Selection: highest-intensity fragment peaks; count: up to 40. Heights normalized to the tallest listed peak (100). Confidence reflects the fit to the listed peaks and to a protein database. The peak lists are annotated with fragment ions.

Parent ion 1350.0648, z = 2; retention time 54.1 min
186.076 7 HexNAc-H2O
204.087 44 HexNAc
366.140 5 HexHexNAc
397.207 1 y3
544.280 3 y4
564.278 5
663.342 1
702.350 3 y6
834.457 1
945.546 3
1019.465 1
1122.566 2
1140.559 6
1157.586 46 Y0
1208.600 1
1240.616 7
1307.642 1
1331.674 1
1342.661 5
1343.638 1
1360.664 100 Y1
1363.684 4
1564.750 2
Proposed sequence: DILN(HexNAc2Hex7)GTFSYK at M+1 [highly likely]
Molecular formula: C111H176N14O62
Bond coverage: 3 of 9
Neutral mass: 2698.115 Da (M+1 peak)

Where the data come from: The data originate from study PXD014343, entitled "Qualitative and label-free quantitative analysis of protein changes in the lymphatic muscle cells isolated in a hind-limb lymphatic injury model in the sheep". Sample species: Ovis aries. The sample: material: primary lymphatic muscle cells (cultured); medium: DMEM high glucose with 10% fetal bovine serum; pooling: cells pooled from three sheep by leg of origin. The digest was prepared with trypsin. The data come from Q Exactive.